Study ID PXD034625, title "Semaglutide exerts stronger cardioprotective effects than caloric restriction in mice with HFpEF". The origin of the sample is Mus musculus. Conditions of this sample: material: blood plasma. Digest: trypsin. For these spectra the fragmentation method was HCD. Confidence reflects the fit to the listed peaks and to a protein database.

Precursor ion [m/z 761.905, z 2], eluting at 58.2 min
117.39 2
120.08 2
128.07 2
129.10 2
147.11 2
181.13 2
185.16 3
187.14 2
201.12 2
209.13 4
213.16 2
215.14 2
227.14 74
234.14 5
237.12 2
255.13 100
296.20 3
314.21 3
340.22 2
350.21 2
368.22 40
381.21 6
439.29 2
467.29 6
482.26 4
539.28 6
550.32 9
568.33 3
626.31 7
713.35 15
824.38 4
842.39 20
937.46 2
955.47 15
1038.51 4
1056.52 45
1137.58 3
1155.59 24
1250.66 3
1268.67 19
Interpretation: (+26)-EVLVTIESSGTFSK (prob. 0.85)
PTMs: an acetaldehyde adduct on the N-terminus; Theoretical neutral mass: 1521.7926 Da; Explained intensity: 98%; Bonds covered: 12 of 13; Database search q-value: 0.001; Protein match: Pregnancy zone protein (Pzp, Q61838); Position in protein: 1293-1306; Precursor neutral mass: 1521.795 Da
Assigned peaks:
120.08	imm. F
128.07	a1
129.10	y1-18
147.11	y1
185.16	internal VL-28
187.14	internal TI-28
201.12	internal VT
213.16	internal VL
215.14	internal TI
227.14	a2
234.14	y2
237.12	b2-18
255.13	b2
296.20	internal LVT-18
314.21	internal LVT
340.22	a3
350.21	b3-18
368.22	b3
381.21	y3
439.29	a4
467.29	b4
482.26	y4
539.28	y5
550.32	b5-18
568.33	b5
626.31	y6
713.35	y7
824.38	y8-18
842.39	y8
937.46	y9-18
955.47	y9
1038.51	y10-18
1056.52	y10
1137.58	y11-18
1155.59	y11
1250.66	y12-18
1268.67	y12